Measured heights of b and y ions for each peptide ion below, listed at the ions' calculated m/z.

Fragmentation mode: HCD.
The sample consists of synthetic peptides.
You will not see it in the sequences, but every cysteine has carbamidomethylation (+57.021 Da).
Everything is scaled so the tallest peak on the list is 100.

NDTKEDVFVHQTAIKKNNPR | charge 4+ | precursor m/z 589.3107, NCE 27
230.077   17 b2
314.680   33 y5++
436.249   67 y11+++
500.258   33 y4
518.295   17 y13+++
521.312   33 y9++
551.318   50 y14+++
593.280   17 b10++
628.353   33 y5
632.674   50 y16+++
653.871   100 y11++
675.373   50 y17+++
703.289   17 b6
703.405   50 y12++
709.055   67 y18+++
776.939   17 y13++
802.358   17 b7
949.426   17 b8

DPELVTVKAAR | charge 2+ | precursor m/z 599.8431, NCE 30
175.119   4 y1
213.087   17 b2
246.156   3 y2
317.193   8 y3
323.206   2 y6++
342.130   78 b3
372.740   6 y7++
429.282   15 y8++
445.288   20 y4
455.214   36 b4
493.803   12 y9++
542.330   100 y10++
544.357   20 y5
554.282   15 b5
645.404   80 y6
655.330   5 b6
744.473   73 y7
754.398   2 b7
857.557   27 y8
986.599   14 y9

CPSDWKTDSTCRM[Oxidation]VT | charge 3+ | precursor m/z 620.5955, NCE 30
120.066   50 y1
219.134   7 y2
258.091   36 b2
345.123   29 b3
366.169   4 y3
392.178   11 y6++
438.189   7 b7++
460.150   57 b4
493.208   4 y8++
495.703   39 b8++
522.270   11 y4
539.219   7 b9++
543.731   4 y9++
607.779   21 y10++
646.229   25 b5
682.301   43 y5
700.818   64 y11++
758.332   32 y12++
774.324   11 b6
783.349   32 y6
801.848   100 y13++
821.326   18 b13++
850.374   82 y14++
870.381   57 y7
870.861   14 b14++
875.372   4 b7
985.408   32 y8
1086.455   43 y9
1214.550   7 y10

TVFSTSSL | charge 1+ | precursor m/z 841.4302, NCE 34
132.102   4 y1
201.123   100 b2
219.134   27 y2
306.166   17 y3
348.192   31 b3
407.214   9 y4
435.224   10 b4
494.246   8 y5
641.314   20 y6